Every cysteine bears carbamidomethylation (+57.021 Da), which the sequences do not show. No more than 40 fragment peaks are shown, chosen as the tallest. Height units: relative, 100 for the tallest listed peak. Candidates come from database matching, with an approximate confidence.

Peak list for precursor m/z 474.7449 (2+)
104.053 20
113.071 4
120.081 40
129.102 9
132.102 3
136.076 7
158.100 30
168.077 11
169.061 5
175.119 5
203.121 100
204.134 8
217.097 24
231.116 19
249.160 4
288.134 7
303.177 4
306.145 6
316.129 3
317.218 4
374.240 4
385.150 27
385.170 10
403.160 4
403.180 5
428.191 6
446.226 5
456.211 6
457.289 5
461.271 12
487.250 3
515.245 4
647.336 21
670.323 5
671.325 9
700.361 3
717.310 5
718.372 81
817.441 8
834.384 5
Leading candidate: MVAGESGLGK
Certainty: 99%
Competing matches: n/a
Mods: none | Matched intensity: 53% | Backbone bonds with an ion: 7 of 9
Matched peaks:
- 104.05: M immonium
- 129.10: y1-H2O
- 203.12: a2
- 204.13: y2
- 231.12: b2
- 317.22: y3
- 374.24: y4
- 461.27: y5
- 647.34: y7
- 700.36: y8-H2O
- 718.37: y8
- 817.44: y9

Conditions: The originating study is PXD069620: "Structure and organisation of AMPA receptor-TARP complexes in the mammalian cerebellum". Taxon: Sus scrofa domesticus. Sample details: material: cerebellar synaptosome AMPA receptor complexes; treatment: GluA4 nanobody (Nb74) pull-down. Proteolysis: trypsin. These are HCD spectra acquired on Q Exactive Plus.